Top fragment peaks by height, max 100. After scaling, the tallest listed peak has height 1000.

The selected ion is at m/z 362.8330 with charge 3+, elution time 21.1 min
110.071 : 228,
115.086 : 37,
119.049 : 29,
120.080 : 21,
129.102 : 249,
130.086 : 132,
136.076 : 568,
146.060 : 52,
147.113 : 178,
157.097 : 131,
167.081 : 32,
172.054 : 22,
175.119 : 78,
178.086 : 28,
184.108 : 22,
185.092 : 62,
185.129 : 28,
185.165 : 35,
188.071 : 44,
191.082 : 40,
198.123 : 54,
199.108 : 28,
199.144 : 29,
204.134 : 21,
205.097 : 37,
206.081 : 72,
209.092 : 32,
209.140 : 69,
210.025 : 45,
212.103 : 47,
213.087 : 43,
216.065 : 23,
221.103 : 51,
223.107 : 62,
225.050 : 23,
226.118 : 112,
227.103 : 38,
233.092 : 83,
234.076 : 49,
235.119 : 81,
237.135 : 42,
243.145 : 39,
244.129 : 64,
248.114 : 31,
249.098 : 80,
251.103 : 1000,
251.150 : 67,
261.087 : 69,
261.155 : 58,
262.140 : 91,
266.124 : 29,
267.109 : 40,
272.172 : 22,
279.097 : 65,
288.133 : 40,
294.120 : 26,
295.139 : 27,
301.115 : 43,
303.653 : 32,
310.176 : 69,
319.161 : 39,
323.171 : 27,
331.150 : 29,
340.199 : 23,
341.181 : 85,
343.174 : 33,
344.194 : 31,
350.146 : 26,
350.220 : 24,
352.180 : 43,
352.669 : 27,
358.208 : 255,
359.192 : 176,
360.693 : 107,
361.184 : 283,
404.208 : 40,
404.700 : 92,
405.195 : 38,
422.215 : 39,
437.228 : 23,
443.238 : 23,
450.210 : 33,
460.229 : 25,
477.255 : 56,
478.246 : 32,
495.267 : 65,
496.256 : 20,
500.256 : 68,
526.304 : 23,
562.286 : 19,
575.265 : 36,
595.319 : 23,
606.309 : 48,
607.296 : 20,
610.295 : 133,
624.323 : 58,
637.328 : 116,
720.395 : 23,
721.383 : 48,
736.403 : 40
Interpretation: DYSPQ(+0.98)HPNK, probability 0.98
Formula: C47H67N13O17 | Calculated mass: 1085.4778 Da | Mass error: -0.6 ppm | Backbone bonds with an ion: 6 of 8 | Observed mass: 1085.477 Da
Peak annotations:
147.113 → y1
261.155 → y2
358.208 → y3
495.267 → y4
361.184 → y6++
404.700 → y7++
279.097 → b2
129.102 → y1-H2O
130.086 → y1-NH3
243.145 → y2-H2O
244.129 → y2-NH3
340.199 → y3-H2O
341.181 → y3-NH3
477.255 → y4-H2O
352.669 → y6-NH3++
261.087 → b2-H2O
251.103 → a2
157.097 → SP-CO internal
167.081 → SP-H2O internal
184.108 → PN-CO internal
185.092 → SP internal
199.108 → PQ(+0.98)-CO internal
212.103 → PN internal
227.103 → PQ(+0.98) internal
235.119 → HP internal
267.109 → Q(+0.98)H internal
110.071 → imm(H)
136.076 → imm(Y)

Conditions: organism=Homo sapiens. The sample: clinical group: histologically normal; time: adult; material: pancreas; extract: SDS-PAGE gel protein fractionation; method: gel fractionation, LTQ Orbitrap Elite; fraction: 12. Protease used: trypsin. Ion dissociation was performed by HCD.